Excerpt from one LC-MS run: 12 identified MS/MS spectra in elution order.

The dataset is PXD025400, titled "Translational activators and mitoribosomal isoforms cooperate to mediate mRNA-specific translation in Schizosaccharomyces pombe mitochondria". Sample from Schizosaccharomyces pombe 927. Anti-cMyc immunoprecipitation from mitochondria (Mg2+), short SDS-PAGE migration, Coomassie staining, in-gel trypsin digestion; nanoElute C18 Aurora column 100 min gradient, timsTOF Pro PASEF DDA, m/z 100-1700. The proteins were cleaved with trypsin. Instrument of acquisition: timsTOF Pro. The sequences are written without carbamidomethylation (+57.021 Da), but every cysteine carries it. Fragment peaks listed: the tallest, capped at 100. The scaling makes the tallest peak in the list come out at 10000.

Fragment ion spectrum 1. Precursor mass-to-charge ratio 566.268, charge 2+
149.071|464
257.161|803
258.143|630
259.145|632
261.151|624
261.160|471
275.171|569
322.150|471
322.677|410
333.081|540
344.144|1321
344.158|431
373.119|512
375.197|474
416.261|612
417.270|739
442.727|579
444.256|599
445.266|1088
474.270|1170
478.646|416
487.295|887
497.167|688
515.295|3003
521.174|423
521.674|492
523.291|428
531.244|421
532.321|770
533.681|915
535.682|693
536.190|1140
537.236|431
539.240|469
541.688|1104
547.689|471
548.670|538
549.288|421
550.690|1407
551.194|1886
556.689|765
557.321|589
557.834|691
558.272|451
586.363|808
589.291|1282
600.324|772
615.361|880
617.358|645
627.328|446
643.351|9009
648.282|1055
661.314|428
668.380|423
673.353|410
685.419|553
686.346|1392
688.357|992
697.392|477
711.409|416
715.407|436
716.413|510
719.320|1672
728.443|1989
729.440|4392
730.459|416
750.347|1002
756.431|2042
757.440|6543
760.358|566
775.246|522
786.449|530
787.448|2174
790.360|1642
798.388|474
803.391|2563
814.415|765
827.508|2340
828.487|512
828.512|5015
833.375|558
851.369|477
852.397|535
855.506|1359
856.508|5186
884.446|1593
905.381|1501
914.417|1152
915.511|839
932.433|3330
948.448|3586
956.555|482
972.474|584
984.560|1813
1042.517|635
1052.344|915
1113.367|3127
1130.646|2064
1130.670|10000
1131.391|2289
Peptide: AQEDVDVAER
Confidence: probable, 90%
Modifications: none | Explained intensity: 8% | From protein: Sensitive to high expression protein 9 homolog, mitochondrial (she9, Q9P6N3) | Residues whose order the peaks leave open: A1-Q2, A8-R10
Interpreted peaks:
m/z 375.197: y3
m/z 474.270: y4
m/z 589.291: y5
m/z 688.357: y6
m/z 803.391: y7
m/z 932.433: y8
m/z 914.417: y8-H2O
Likely co-fragmented peptide: RSTVAQLVQK (2+), giving y2 275.171, b4 444.256, b5 515.295, b6 643.351, b7 756.431, b8 855.506

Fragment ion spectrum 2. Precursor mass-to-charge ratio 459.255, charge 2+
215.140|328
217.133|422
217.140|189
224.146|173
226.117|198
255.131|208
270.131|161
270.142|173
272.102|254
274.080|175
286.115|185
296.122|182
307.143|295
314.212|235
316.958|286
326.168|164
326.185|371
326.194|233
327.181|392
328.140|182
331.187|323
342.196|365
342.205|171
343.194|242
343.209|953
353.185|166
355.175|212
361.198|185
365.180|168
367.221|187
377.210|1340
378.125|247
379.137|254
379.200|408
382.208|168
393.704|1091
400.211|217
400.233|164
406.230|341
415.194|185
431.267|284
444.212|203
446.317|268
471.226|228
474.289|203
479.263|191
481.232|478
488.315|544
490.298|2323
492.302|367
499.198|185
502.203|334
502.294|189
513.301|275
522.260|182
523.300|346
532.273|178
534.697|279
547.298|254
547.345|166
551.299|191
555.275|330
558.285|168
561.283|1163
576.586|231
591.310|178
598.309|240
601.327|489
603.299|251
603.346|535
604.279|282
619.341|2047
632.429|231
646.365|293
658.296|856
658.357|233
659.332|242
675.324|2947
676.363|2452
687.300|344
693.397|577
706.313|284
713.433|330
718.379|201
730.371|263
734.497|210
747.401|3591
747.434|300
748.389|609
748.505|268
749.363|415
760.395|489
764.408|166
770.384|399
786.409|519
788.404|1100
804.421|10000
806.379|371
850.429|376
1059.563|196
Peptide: LGAGEITTR
Confidence: confident, 99%
Modifications: none | Explained intensity: 46% | From protein: Leptomycin B resistance protein pmd1 (pmd1, P36619) | Residues whose order the peaks leave open: T7-R9
Interpreted peaks:
m/z 377.210: y3
m/z 490.298: y4
m/z 619.341: y5
m/z 676.363: y6
m/z 747.401: y7
m/z 804.421: y8
m/z 601.327: y5-H2O
m/z 658.357: y6-H2O
m/z 659.332: y6-NH3
m/z 730.371: y7-NH3
m/z 786.409: y8-H2O
m/z 393.704: y8-H2O++
m/z 215.140: IT internal
Likely co-fragmented peptide: MLNSMPAR (2+), giving y3 343.209, y5 561.283, y6 675.324, y7 788.404

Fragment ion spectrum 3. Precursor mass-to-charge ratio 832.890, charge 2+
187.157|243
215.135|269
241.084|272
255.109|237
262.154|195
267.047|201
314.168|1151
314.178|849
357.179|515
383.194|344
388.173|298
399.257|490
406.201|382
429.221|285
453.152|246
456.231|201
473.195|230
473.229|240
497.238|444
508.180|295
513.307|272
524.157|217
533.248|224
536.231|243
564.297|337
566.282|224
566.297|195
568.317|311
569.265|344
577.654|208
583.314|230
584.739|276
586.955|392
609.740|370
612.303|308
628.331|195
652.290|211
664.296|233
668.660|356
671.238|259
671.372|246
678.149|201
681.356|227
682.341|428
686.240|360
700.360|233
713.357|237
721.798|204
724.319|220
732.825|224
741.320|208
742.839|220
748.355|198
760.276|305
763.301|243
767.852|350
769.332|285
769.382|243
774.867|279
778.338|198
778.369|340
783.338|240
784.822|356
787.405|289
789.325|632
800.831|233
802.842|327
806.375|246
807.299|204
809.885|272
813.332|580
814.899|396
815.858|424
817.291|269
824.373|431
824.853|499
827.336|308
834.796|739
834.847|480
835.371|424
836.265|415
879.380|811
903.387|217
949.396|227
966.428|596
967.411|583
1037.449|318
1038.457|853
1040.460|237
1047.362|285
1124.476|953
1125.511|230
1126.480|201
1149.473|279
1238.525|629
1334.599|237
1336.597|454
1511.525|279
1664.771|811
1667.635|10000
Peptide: LAELNSASTNEEGSSR
Confidence: confident, 99%
Modifications: none | Explained intensity: 19% | From protein: Transcription initiation factor TFIID subunit 4 (taf4, Q9P7S4) | Residues whose order the peaks leave open: L1-E3, G13-S14, S15-R16
Interpreted peaks:
m/z 262.154: y2
m/z 406.201: y4
m/z 664.296: y6
m/z 778.338: y7
m/z 879.380: y8
m/z 966.428: y9
m/z 1037.449: y10
m/z 1124.476: y11
m/z 1238.525: y12
m/z 314.168: b3
m/z 628.331: b6
m/z 949.396: y9-NH3
m/z 1334.599: y13-NH3
m/z 681.356: b7-H2O
m/z 682.341: b7-NH3
m/z 769.382: b8-NH3
m/z 824.373: parent-NH3++
m/z 1664.771: parent

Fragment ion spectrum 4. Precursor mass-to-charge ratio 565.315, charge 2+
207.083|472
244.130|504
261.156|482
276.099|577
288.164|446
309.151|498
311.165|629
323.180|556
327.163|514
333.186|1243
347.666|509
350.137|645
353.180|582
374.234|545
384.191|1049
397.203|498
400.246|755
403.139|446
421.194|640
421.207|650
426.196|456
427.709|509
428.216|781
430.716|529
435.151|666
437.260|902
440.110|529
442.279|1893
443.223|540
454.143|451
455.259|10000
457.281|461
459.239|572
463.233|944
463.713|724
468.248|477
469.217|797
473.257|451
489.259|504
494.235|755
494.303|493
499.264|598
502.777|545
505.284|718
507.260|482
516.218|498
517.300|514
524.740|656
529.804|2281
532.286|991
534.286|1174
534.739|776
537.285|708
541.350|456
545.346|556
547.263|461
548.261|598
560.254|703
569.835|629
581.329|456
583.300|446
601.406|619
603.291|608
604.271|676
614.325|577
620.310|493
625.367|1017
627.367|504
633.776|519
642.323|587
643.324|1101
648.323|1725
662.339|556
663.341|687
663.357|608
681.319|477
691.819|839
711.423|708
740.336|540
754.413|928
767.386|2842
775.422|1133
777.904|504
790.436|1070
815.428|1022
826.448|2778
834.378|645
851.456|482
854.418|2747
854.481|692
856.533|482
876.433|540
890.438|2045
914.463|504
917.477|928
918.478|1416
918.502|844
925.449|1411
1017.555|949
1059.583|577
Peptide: IVYEGLPPNK
Confidence: confident, 99%
Modifications: none | Explained intensity: 17% | From protein: Glycerol-3-phosphate dehydrogenase [NAD(+)] 2 (gpd2, Q09845) | Residues whose order the peaks leave open: I1-V2, G5-L6, N9-K10
Interpreted peaks:
m/z 261.156: y2
m/z 455.259: y4
m/z 625.367: y6
m/z 754.413: y7
m/z 917.477: y8
m/z 459.239: y8++
m/z 244.130: y2-NH3
m/z 851.456: b8-H2O

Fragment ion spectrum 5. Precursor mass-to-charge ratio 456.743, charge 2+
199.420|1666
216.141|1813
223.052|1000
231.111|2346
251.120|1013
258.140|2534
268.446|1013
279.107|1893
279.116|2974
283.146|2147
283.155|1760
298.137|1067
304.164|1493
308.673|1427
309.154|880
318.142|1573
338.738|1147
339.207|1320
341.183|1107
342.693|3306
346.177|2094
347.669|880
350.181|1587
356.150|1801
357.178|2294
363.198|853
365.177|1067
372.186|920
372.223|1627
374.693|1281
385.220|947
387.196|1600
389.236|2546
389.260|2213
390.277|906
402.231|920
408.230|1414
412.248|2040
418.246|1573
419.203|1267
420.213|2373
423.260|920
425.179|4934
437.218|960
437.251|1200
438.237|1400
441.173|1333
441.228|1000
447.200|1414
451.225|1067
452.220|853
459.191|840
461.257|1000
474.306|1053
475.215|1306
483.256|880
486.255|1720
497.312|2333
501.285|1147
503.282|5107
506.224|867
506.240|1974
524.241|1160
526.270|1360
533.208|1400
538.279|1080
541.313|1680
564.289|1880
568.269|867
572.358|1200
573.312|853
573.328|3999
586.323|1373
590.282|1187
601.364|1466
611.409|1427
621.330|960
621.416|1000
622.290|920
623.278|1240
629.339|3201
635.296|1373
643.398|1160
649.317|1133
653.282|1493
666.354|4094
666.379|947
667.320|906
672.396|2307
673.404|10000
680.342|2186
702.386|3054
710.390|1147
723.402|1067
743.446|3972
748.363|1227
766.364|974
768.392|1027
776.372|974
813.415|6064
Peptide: VFYNLEK
Confidence: confident, 99%
Modifications: none | Explained intensity: 15% | From protein: Ubiquitin carboxyl-terminal hydrolase 15 (ubp15, Q9UTT1) | Residues whose order the peaks leave open: L5-E6
Interpreted peaks:
m/z 389.236: y3
m/z 503.282: y4
m/z 666.354: y5
m/z 813.415: y6
m/z 524.241: b4
m/z 766.364: b6
m/z 486.255: y4-NH3
m/z 649.317: y5-NH3
m/z 506.240: b4-H2O
m/z 748.363: b6-H2O

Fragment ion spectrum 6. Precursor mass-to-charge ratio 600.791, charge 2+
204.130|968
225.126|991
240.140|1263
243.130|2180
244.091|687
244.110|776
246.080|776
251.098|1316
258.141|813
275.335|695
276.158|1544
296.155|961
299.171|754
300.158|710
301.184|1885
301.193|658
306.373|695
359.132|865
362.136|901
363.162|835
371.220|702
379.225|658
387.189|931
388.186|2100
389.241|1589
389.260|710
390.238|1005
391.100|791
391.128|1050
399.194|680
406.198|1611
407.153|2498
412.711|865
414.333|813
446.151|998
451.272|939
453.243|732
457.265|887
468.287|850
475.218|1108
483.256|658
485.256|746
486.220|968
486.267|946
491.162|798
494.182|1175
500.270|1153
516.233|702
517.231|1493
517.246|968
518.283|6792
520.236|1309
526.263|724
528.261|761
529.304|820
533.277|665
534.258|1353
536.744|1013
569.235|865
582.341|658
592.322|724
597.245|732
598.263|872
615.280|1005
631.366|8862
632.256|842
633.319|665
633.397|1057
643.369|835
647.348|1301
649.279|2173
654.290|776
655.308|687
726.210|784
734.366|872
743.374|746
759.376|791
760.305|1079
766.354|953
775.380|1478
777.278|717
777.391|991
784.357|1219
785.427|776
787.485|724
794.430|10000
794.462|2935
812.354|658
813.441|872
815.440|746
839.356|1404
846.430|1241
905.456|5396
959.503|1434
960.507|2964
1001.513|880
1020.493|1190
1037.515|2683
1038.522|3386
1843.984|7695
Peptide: YDQYLELEK
Confidence: confident, 99%
Modifications: none | Explained intensity: 39% | From protein: Septin homolog spn1 (spn1, O36023) | Residues whose order the peaks leave open: D2-Q3, E8-K9
Interpreted peaks:
m/z 276.158: y2
m/z 389.241: y3
m/z 518.283: y4
m/z 631.366: y5
m/z 794.430: y6
m/z 1037.515: y8
m/z 407.153: b3
m/z 812.354: b6
m/z 258.141: y2-H2O
m/z 500.270: y4-H2O
m/z 777.391: y6-NH3
m/z 905.456: y7-NH3
m/z 453.243: y7-NH3++
m/z 1020.493: y8-NH3
m/z 251.098: a2
m/z 784.357: a6
m/z 388.186: YLE-H2O internal
m/z 406.198: YLE internal
m/z 534.258: QYLE internal
m/z 1038.522: y8 M+1

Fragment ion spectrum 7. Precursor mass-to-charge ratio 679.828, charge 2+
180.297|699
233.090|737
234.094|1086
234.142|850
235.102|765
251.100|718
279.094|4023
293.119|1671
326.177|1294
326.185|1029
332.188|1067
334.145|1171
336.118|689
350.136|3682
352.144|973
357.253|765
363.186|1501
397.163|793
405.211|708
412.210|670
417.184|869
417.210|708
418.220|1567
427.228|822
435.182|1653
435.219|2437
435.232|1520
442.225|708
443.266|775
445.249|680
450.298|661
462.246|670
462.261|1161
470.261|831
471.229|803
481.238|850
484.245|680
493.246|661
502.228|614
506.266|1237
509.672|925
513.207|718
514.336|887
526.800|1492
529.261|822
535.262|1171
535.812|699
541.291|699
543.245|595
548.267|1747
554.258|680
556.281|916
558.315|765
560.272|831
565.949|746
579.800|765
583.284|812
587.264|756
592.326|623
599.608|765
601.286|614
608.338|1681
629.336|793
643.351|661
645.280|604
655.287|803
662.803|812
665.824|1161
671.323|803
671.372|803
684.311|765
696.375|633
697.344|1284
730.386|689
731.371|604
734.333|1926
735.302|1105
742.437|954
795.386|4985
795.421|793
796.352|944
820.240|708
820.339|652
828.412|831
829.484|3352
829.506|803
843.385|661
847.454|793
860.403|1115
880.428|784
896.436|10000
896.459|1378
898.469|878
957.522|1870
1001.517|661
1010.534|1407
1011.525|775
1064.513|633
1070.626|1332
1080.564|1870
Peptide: YDAITGEFVESK
Confidence: confident, 99%
Modifications: none | Explained intensity: 25% | From protein: Eukaryotic translation initiation factor 3 subunit I (sum1, P79083) | Residues whose order the peaks leave open: Y1-D2, G6-F8, S11-K12
Interpreted peaks:
m/z 234.142: y2
m/z 363.186: y3
m/z 462.261: y4
m/z 795.386: y7
m/z 896.436: y8
m/z 1080.564: y10
m/z 279.094: b2
m/z 350.136: b3
m/z 251.100: a2
m/z 671.323: parent-NH3++

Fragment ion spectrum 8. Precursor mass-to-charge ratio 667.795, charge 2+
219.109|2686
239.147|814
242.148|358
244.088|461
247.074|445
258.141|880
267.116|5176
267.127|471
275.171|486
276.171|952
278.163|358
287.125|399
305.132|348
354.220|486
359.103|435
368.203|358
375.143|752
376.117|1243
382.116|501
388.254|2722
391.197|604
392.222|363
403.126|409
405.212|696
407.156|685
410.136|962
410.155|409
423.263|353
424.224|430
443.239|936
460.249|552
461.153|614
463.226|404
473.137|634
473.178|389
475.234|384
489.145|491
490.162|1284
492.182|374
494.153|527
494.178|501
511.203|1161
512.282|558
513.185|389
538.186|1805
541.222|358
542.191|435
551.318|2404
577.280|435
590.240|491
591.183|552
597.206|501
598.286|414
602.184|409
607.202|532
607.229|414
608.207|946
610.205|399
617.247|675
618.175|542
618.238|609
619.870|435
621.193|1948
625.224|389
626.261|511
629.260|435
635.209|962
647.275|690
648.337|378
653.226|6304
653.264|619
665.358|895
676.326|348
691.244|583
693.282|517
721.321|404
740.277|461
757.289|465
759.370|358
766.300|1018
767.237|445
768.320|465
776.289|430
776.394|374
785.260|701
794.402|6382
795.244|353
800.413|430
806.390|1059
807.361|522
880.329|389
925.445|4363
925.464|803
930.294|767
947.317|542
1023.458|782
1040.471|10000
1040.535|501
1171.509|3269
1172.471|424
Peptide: YMDMENYIQK
Confidence: confident, 99%
Modifications: none | Explained intensity: 47% | From protein: MICOS complex subunit mic19 (mic19, P87150) | Residues whose order the peaks leave open: Q9-K10
Interpreted peaks:
m/z 275.171: y2
m/z 388.254: y3
m/z 551.318: y4
m/z 665.358: y5
m/z 794.402: y6
m/z 925.445: y7
m/z 463.226: y7++
m/z 1040.471: y8
m/z 1171.509: y9
m/z 410.136: b3
m/z 947.317: b7
m/z 258.141: y2-NH3
m/z 648.337: y5-NH3
m/z 776.394: y6-H2O
m/z 767.237: b6-NH3
m/z 930.294: b7-NH3
m/z 267.116: a2
m/z 242.148: IQ internal
m/z 247.074: MD internal
m/z 376.117: DME internal
m/z 391.197: NYI internal
m/z 405.212: YIQ internal
m/z 407.156: ENY internal
m/z 490.162: DMEN internal

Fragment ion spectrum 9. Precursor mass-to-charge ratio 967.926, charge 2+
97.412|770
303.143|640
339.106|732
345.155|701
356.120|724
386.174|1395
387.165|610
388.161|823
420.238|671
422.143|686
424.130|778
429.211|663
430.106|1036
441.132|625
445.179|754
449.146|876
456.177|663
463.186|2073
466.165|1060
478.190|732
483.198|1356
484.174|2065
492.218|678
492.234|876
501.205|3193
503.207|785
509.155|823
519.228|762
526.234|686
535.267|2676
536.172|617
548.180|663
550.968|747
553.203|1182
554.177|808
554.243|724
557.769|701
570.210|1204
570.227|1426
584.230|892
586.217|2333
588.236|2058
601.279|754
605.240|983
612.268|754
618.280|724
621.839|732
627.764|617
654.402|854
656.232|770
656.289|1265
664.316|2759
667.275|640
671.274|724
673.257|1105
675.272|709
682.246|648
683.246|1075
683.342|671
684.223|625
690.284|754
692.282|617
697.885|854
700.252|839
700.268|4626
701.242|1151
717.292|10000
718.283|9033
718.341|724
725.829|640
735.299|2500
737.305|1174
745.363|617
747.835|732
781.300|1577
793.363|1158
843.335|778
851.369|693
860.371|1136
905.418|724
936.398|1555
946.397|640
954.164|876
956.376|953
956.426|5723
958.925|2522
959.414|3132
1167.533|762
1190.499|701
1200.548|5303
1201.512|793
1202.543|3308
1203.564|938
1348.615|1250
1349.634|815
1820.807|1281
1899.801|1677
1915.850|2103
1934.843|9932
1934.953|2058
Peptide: NTGNNSFPFYEEDSSVK
Confidence: confident, 99%
Modifications: none | Explained intensity: 48% | From protein: Uncharacterized protein C19G7.18c (SPBC19G7.18c, Q7Z995) | Residues whose order the peaks leave open: G3-N4, P8-F9, S14-K17
Interpreted peaks:
m/z 420.238: y4
m/z 535.267: y5
m/z 664.316: y6
m/z 793.363: y7
m/z 956.426: y8
m/z 1200.548: y10
m/z 860.371: y15++
m/z 1820.807: y16
m/z 387.165: b4
m/z 501.205: b5
m/z 588.236: b6
m/z 735.299: b7
m/z 851.369: y15-H2O++
m/z 483.198: b5-H2O
m/z 484.174: b5-NH3
m/z 570.227: b6-H2O
m/z 717.292: b7-H2O
m/z 718.283: b7-NH3
m/z 958.925: parent-H2O++
m/z 959.414: parent-NH3++
m/z 1934.843: parent
m/z 781.300: PFYEED internal

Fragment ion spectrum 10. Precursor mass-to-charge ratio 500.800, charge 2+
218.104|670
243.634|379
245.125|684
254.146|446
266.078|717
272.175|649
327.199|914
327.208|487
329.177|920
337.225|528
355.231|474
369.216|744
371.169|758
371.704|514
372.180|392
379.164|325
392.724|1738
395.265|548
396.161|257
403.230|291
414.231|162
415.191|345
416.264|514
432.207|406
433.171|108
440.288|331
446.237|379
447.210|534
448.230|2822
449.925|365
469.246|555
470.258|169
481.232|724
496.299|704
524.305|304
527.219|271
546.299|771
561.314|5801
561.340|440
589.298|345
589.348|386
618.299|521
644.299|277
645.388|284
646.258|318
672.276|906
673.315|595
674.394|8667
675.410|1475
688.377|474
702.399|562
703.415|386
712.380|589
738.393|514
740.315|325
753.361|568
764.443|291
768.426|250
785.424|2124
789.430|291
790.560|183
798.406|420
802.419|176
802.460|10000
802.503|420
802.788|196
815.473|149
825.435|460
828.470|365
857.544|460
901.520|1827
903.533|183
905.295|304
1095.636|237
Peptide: VVQLIWSR
Confidence: confident, 99%
Modifications: none | Explained intensity: 56% | From protein: Ubiquinone biosynthesis protein coq9, mitochondrial (coq9, O13850) | Residues whose order the peaks leave open: W6-R8
Interpreted peaks:
m/z 448.230: y3
m/z 561.314: y4
m/z 674.394: y5
m/z 802.460: y6
m/z 901.520: y7
m/z 327.199: b3
m/z 440.288: b4
m/z 245.125: y2-NH3
m/z 785.424: y6-NH3
m/z 392.724: y6-H2O++
m/z 355.231: QLI internal

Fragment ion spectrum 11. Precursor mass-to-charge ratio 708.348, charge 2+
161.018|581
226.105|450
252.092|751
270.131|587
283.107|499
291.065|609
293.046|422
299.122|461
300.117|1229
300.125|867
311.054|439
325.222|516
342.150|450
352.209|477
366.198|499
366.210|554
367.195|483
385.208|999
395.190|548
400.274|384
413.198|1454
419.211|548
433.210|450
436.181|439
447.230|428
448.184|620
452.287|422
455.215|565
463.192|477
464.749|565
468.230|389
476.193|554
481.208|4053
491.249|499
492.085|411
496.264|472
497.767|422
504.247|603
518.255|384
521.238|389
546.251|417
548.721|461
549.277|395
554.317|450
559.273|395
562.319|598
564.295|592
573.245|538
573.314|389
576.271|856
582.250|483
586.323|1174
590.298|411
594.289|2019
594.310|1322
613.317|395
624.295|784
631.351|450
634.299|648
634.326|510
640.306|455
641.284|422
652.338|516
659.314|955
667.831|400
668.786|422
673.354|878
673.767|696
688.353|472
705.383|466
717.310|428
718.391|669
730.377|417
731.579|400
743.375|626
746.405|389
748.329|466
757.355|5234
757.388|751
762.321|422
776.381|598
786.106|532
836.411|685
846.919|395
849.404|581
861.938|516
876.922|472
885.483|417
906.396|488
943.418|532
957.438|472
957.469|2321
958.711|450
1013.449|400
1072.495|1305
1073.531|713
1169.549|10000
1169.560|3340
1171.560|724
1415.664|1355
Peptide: VFPDSIYLSCSK
Confidence: confident, 99%
Modifications: only the fixed ones | Explained intensity: 34% | From protein: Uncharacterized protein C3C7.01c (SPAC3C7.01c, O14127) | Residues whose order the peaks leave open: V1-F2, S9-K12
Interpreted peaks:
m/z 481.208: y4
m/z 594.289: y5
m/z 757.355: y6
m/z 957.469: y8
m/z 1072.495: y9
m/z 1169.549: y10
m/z 546.251: b5
m/z 463.192: y4-H2O
m/z 300.117: PDS internal
m/z 448.184: LSCS internal

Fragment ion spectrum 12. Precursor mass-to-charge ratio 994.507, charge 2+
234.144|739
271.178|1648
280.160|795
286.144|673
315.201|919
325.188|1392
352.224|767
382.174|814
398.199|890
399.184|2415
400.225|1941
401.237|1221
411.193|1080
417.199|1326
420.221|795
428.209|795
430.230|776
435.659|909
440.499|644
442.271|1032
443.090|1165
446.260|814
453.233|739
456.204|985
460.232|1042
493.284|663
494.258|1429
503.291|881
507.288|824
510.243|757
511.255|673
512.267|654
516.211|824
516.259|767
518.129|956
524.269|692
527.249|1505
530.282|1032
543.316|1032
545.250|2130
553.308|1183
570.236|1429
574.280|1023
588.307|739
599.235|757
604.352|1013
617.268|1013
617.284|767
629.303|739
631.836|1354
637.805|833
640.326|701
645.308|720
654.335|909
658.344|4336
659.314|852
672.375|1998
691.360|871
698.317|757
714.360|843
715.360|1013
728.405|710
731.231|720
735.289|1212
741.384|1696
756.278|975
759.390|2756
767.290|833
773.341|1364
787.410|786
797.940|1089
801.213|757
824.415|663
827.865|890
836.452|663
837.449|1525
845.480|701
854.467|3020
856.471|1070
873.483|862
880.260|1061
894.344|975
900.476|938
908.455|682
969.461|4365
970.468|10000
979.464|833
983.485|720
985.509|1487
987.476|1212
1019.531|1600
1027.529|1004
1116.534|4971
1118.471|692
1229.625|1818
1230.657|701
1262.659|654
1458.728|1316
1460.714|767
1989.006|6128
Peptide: ISESLGATLFPVEEDAPGR
Confidence: probable, 90%
Modifications: none | Explained intensity: 28% | From protein: V-type proton ATPase subunit a (vph1, O13742) | Residues whose order the peaks leave open: I1-S4, G6-A7, P11-V12, E13-D15, A16-R19
Interpreted peaks:
m/z 400.225: y4
m/z 773.341: y7
m/z 969.461: y9
m/z 1116.534: y10
m/z 1229.625: y11
m/z 1458.728: y14
m/z 417.199: b4
m/z 530.282: b5
m/z 658.344: b7
m/z 759.390: b8
m/z 1019.531: b10
m/z 399.184: b4-H2O
m/z 512.267: b5-H2O
m/z 640.326: b7-H2O
m/z 741.384: b8-H2O
m/z 854.467: b9-H2O
m/z 985.509: parent-H2O++